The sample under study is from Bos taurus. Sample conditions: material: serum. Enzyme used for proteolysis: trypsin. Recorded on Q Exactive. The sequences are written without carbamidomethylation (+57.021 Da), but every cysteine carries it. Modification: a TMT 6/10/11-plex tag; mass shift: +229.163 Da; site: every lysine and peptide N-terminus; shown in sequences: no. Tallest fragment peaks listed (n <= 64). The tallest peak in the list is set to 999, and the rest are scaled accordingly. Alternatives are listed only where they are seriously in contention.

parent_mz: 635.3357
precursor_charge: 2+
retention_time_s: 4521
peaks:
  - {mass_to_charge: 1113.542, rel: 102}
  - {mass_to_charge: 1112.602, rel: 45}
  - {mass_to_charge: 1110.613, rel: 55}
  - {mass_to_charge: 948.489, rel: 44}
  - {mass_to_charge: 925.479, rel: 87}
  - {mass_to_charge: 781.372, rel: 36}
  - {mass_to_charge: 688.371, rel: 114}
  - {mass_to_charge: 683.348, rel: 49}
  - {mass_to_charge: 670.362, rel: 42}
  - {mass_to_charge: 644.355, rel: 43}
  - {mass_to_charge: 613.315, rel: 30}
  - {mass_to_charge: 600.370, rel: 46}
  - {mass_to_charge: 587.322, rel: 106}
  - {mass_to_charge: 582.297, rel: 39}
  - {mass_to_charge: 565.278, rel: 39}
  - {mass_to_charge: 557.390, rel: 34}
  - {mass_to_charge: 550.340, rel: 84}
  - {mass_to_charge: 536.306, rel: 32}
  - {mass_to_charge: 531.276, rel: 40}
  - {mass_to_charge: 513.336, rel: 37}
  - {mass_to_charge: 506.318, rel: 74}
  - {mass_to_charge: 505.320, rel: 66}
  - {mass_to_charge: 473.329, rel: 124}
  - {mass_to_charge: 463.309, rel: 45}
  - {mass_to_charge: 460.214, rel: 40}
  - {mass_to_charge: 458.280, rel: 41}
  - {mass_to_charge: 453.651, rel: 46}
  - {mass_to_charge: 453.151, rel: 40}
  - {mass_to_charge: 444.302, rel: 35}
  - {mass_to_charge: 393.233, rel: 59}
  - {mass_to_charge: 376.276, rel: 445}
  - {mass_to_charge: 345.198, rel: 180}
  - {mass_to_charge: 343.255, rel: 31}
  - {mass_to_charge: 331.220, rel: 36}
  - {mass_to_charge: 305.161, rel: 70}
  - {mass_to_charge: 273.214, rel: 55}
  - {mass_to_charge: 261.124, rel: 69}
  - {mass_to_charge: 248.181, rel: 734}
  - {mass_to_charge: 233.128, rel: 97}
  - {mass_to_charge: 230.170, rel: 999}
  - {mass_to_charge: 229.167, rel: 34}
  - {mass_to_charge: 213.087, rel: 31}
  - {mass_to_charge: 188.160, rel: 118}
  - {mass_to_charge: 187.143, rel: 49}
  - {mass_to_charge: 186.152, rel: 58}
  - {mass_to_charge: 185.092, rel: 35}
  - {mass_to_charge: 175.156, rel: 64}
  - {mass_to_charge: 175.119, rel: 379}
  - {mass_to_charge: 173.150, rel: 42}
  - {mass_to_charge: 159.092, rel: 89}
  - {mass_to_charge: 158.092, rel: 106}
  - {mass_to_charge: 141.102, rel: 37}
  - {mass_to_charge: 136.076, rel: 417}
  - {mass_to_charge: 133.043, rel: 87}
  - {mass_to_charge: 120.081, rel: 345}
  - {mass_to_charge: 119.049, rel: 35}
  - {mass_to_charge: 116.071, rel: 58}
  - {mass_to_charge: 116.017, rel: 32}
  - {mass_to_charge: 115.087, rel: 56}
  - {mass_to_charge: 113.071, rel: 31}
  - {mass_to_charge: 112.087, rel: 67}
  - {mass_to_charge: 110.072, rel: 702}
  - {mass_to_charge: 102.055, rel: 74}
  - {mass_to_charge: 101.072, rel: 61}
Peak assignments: intact tag at 230.170, immonium Y at 136.076, y1 at 175.119, immonium F at 120.081, b1 at 345.198, b4 at 688.371, y1-NH3 at 158.092, b3 at 587.322, y7 at 925.479, immonium E at 102.055, y2-NH3 at 305.161, immonium R-NH3 at 112.087, y5 at 683.348, b6 at 948.489, b4-H2O at 670.362, b2 at 458.280, y4-NH3 at 565.278, y4 at 582.297
Interpretation: DLETPYFR
How sure: 99%
Close rivals: none
PTMs: only the fixed ones
Mass error: -2.8 ppm
Explained intensity: 43%
Cleavages seen: 6 of 7
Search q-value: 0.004
Neutral mass: 1268.657 Da
Cleavage: one end was not made by the enzyme
Residues the ladder does not order: P5-Y6